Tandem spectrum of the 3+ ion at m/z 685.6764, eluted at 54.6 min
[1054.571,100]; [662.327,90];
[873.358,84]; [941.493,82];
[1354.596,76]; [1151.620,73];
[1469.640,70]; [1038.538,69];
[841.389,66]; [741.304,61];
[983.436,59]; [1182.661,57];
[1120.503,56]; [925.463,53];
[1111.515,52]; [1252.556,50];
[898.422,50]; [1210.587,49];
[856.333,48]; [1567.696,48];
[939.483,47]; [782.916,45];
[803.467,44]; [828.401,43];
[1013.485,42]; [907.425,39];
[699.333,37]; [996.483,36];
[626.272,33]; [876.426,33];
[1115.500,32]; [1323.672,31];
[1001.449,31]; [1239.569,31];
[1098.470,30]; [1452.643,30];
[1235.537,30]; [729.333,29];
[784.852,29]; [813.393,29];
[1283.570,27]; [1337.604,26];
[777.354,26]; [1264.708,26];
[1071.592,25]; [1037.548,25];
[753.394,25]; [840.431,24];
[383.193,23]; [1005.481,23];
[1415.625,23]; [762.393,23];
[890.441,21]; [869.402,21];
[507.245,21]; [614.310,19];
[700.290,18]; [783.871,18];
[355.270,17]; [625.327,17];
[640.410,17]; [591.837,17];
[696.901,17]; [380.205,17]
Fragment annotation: [(873.358, "y8"), (1001.449, "y9 +K"), (1115.500, "y10 +N"), (1252.556, "y11 +H"), (1415.625, "y12 +Y"), (907.425, "y16²⁺"), (355.270, "b3 +KLI"), (640.410, "b6 +VDA"), (803.467, "b7 +Y"), (1054.571, "b9 +HN"), (1182.661, "b10 +K"), (591.837, "b10²⁺"), (696.901, "b12²⁺ +PI"), (782.916, "b14²⁺ +GD"), (856.333, "y8-NH3"), (983.436, "y9-H2O"), (1098.470, "y10-NH3"), (1235.537, "y11-NH3"), (1469.640, "y13-NH3"), (898.422, "y16-H2O²⁺"), (1037.548, "b9-NH3"), (380.205, "HNK internal"), (383.193, "PIGD internal")]
Call: KLIVDAYHNKPIGDQDDN
Match confidence: 99%
Modified residues: none
Elemental formula: C89H139N25O31
Mass error: +0.2 ppm
Matched intensity: 37%
Backbone bonds with an ion: 9 of 17
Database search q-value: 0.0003
Protein match: Dentin matrix acidic phosphoprotein 1 (Dmp1, O55188)
Organism: Mus musculus
Measured neutral mass: 2054.007 Da
Peptide ends: one end was not made by the enzyme
Order not fixed by the main ion series: K1-L2, V4-A6, P11-I12, G13-D14, Q15-N18

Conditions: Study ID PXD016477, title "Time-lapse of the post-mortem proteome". Material from Mus musculus was analysed. Dentaries cleaned, crushed, HCl-demineralised; pellet resuspended in ammonium bicarbonate/DTT/urea, trypsin digested; nano-LC C18 120 min gradient on Q Exactive, DDA top-10, label-free spectral counting. Experimental condition: strain: CBB6F1; material: mandible (dentary); genotype: wild type; treatment: post-mortem at 21 °C; time: 24 h post-mortem. Protease for the digest: trypsin. Data acquired on Q Exactive.